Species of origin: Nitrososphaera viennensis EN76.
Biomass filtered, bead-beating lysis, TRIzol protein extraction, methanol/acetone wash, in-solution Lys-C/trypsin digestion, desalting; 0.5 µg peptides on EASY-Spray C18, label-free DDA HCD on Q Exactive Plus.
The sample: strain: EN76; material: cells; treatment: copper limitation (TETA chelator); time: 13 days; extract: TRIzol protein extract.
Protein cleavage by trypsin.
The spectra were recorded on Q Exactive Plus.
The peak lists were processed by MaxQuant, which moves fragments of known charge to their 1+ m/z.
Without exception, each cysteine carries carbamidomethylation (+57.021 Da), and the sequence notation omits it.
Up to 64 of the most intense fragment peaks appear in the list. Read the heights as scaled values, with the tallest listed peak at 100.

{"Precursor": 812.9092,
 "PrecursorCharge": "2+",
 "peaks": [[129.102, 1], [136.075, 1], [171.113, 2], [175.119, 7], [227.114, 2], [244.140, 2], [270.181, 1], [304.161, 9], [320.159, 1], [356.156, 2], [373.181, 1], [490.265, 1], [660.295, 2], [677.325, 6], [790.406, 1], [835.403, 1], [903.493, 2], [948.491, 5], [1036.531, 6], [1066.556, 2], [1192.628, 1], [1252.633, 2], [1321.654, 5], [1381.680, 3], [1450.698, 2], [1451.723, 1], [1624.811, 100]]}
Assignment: SREWYLLPFEER
Confidence in the match: near certain, 99%
Molecular formula: C76H109N19O21 | Theoretical neutral mass: 1623.8045 Da | Precursor error: -0.4 ppm | Intensity explained: 91% | From protein: Putative chlorite dismutase (NVIE_029620, A0A060HQ41) | Position in protein: 151-162 | Organism: Nitrososphaera viennensis | Neutral mass: 1623.804 Da | Order not fixed by the main ion series: S1-R2, P8-E10
What each peak is:
| m/z | ion |
|---|---|
| 1624.811 | p |
| 304.161 | y2 |
| 175.119 | y1 |
| 677.325 | y5 |
| 1321.654 | b10 |
| 948.491 | b7 |
| 1381.680 | y10 |
| 1252.633 | y9 |
| 227.114 | b2-NH3 |
| 903.493 | y7 |
| 356.156 | b3-NH3 |
| 1066.556 | y8 |
| 660.295 | y5-NH3 |
| 1450.698 | b11 |
| 244.140 | b2 |
| 790.406 | y6 |
| 835.403 | b6 |
| 373.181 | b3 |
| 136.075 | imm Y |